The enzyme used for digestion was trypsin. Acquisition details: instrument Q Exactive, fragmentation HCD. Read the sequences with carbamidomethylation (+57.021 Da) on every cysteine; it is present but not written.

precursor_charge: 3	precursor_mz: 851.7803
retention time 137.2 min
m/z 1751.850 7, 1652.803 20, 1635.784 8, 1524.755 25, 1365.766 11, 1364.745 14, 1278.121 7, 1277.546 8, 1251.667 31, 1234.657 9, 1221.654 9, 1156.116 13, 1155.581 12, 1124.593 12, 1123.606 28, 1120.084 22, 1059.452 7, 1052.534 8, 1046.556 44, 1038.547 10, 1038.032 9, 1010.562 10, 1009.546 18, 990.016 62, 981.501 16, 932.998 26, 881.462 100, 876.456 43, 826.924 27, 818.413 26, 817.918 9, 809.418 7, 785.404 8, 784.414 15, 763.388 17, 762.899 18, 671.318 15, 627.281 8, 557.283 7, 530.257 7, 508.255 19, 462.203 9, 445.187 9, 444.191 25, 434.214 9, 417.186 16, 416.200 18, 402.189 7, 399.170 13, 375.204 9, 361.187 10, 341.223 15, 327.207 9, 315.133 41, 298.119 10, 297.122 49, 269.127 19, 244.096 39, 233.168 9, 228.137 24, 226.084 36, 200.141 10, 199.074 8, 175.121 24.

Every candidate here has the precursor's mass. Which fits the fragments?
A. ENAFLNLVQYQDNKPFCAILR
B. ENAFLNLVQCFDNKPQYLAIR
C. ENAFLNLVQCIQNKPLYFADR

C

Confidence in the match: almost certain
Fragment matches: y7 = 881.462; y16 2+ = 990.016; b3-H2O = 297.122; y17 2+ = 1046.556; y14 2+ = 876.456; b3 = 315.133; b2 = 244.096; b2-H2O = 226.084; y10 = 1251.667; y9 = 1123.606; y13 2+ = 826.924; y13-NH3 2+ = 818.413; y15 2+ = 932.998; y12 = 1524.755; b4-H2O = 444.191; y1 = 175.121; int. LN = 228.137; y18 2+ = 1120.084; y13 = 1652.803; y4 = 508.255; y12 2+ = 762.899; y8 = 1009.546; y16-NH3 2+ = 981.501; y5 = 671.318; int. LNL = 341.223; y6 = 784.414; y11 = 1364.745; y3 = 361.187; int. LN-CO = 200.141; y10-NH3 = 1234.657; int. FLN = 375.204; int. NLV = 327.207; y17-NH3 2+ = 1038.032; y13-H2O 2+ = 817.918; b4 = 462.203; y13-NH3 = 1635.784; b7-NH3 = 785.404; b5-H2O = 557.283